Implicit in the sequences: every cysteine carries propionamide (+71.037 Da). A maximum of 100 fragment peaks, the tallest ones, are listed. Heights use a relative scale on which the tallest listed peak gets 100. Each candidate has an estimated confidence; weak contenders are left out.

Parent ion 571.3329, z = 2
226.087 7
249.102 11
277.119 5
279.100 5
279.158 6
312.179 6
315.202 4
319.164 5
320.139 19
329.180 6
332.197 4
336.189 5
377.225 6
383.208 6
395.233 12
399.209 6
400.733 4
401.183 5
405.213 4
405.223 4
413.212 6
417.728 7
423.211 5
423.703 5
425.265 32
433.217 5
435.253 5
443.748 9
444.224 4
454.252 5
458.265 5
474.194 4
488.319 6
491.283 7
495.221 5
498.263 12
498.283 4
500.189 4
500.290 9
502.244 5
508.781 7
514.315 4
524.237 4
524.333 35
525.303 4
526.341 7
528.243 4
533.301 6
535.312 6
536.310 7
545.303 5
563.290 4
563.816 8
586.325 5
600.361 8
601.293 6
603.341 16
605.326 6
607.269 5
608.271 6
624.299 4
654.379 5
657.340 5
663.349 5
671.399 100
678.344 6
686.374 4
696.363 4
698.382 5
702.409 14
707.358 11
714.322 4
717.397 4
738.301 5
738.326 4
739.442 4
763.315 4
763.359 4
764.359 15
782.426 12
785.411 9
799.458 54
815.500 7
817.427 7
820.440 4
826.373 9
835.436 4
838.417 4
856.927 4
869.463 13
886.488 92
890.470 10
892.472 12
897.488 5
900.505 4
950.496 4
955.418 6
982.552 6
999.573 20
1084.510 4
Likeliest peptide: AALSQFVIHR (almost certain, 99%)
Modifications: none
Molecular formula: C52H84N16O13
Calculated mass: 1140.6404 Da
Precursor error: +9.5 ppm
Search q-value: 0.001
Organism: Homo sapiens
Specificity: one end was not made by the enzyme
Stretches of unproven order: H9-R10
Peak labels:
671.399	y5
886.488	y7
799.458	y6
524.333	y4
425.265	y3
999.573	y8
869.463	y7-NH3
782.426	y6-NH3
443.748	y7^2
500.290	y8^2
491.283	y8-H2O^2
329.180	internal-LSQ
601.293	b6-NH3
312.179	y2
982.552	y8-NH3
654.379	y5-NH3
717.397	b7

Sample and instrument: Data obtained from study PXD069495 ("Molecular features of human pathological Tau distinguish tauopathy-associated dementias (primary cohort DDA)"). This one is from Homo sapiens. Sample conditions: material: cerebral cortex; clinical group: chronic traumatic encephalopathy; extract: sarkosyl-insoluble fraction. Proteins were cut into peptides with trypsin. The instrument in this experiment was timsTOF Pro.